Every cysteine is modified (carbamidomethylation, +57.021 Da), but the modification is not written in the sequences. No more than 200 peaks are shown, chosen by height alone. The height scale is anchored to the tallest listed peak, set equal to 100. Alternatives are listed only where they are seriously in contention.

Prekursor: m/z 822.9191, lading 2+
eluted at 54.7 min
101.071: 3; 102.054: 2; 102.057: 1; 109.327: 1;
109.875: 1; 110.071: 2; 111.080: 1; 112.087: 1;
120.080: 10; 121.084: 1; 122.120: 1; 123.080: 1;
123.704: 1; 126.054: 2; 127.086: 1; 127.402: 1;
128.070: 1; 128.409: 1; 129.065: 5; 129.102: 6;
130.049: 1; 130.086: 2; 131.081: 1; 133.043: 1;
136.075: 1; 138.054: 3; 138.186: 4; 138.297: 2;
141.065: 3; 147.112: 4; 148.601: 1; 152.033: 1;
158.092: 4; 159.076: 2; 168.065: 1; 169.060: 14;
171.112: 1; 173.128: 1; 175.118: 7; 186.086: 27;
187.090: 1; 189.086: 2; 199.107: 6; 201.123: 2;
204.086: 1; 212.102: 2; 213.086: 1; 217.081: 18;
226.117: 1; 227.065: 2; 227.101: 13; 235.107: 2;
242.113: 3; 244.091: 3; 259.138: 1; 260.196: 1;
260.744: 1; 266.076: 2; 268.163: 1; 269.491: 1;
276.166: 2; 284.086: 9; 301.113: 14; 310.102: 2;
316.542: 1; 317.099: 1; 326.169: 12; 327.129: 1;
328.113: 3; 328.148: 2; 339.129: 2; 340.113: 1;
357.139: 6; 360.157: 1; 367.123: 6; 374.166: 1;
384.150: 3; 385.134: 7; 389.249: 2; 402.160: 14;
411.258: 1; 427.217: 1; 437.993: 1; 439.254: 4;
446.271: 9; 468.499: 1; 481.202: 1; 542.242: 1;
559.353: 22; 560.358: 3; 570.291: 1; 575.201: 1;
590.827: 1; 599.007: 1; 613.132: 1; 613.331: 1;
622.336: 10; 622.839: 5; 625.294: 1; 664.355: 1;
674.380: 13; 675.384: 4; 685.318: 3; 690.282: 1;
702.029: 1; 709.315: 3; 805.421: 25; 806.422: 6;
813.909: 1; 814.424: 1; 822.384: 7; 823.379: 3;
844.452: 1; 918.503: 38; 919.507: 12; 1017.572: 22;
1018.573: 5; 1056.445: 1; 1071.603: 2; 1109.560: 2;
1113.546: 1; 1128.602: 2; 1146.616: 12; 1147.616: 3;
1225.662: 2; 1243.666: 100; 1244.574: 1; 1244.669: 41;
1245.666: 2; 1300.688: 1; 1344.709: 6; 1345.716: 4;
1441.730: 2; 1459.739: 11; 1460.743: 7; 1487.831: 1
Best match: GQDTPEVLMDIGLTR
Reliability: almost certain
Not ruled out: none found
PTMs: none
Source protein: Tyrosine-protein kinase receptor UFO (Axl, Q00993)
Protein's organism: Mus musculus
Residues whose order the peaks leave open: G1-Q2
Matched peaks: 1243.666 = y11+, 1244.669 = y11+ isotope, 918.503 = y8+, 186.086 = b2+, 805.421 = y7+, 1017.572 = y9+, 559.353 = y5+, 217.081 = internal-DT, 301.113 = b3+, 402.160 = b4+, 169.060 = b2-NH3+, 227.101 = internal-PE, 674.380 = y6+, 919.507 = y8+ isotope, 326.169 = internal-PEV, 1146.616 = y10+, 1459.739 = y13+, 622.336 = y11++, 446.271 = y4+, 284.086 = b3-NH3+, 385.134 = b4-NH3+, 175.118 = y1+, 1460.743 = y13+ isotope, 1344.709 = y12+, 806.422 = y7+ isotope, 199.107 = internal-TP, 1018.573 = y9+ isotope, 622.839 = y11++ isotope, 439.254 = internal-PEVL, 158.092 = a2+, 675.384 = y6+ isotope, 1345.716 = y12+ isotope, 1147.616 = y10+ isotope, 560.358 = y5+ isotope, 244.091 = internal-QD, 384.150 = b4-H2O+, 101.071 = imm(Q), 709.315 = b7-H2O+, 685.318 = internal-PEVLMD, 189.086 = internal-DT-CO, 1128.602 = y10-H2O+, 328.148 = internal-TPE, 276.166 = y2+, 1245.666 = y11+ 2nd isotope, 1225.662 = y11-H2O+, 389.249 = y3+, 1441.730 = y13-H2O+, 102.054 = imm(E), 613.331 = y11-H2O++, 813.909 = prec-H2O++, 259.138 = y2-NH3+, 374.166 = a4+, 360.157 = internal-LMD, 171.112 = internal-IG, 187.090 = b2+ isotope, 481.202 = b5-H2O+, 570.291 = internal-PEVLM, 427.217 = internal-TPEV, 112.087 = imm(R-NH3)

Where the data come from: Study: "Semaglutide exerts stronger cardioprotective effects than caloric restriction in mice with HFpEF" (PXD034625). The sample analysed here came from Mus musculus. Experimental condition: material: blood plasma. The peptides result from digestion with trypsin. Fragmentation technique: HCD.